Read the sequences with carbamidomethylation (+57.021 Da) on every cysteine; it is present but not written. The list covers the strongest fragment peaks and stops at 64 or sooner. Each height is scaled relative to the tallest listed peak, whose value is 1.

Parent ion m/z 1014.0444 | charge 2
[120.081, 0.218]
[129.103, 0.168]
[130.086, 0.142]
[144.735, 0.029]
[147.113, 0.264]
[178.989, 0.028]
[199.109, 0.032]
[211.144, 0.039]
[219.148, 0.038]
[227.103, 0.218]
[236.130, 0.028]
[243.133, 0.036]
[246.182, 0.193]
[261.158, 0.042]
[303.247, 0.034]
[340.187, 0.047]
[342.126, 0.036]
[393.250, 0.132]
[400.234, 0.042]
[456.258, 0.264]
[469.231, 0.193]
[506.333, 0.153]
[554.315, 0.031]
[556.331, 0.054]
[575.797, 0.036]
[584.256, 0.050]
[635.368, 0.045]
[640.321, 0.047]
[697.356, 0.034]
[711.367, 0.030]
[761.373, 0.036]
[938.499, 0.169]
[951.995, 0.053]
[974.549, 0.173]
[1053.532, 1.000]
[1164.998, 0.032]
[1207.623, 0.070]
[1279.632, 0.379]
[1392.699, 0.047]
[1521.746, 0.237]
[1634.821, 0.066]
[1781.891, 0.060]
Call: [+42.0106]-SGLRPGTQVDPEIELFVK, probability 0.99
Molecular formula: C91H147N23O29 | Bond coverage: 11 of 17 | From protein: Chloride intracellular channel protein 2 (CLIC2, O15247) | Location: 2-19 | Taxon: Homo sapiens
Explained peaks: 120.081 is imm. F, 129.103 is y1-H2O+, 130.086 is y1-NH3+, 147.113 is y1+, 199.109 is internal-PE-CO, 227.103 is internal-PE, 243.133 is internal-EI, 246.182 is y2+, 261.158 is internal-LF, 340.187 is internal-PEI, 342.126 is internal-DPE, 393.250 is y3+, 456.258 is b4+, 506.333 is y4+, 575.797 is b11++, 635.368 is y5+, 640.321 is b12++, 711.367 is b7+, 761.373 is b14++, 938.499 is b9+, 974.549 is y8+, 1053.532 is b10+, 1279.632 is b12+, 1392.699 is b13+, 1521.746 is b14+, 1634.821 is b15+, 1781.891 is b16+

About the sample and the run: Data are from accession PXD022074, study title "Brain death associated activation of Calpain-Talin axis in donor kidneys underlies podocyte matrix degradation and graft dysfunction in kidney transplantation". The sample originates from Homo sapiens. Experimental condition: run type: fraction series; material: kidney cortex biopsy, pooled; fraction: gel slice 17. Digestion enzyme: trypsin. Mass spectrometer: Q Exactive HF.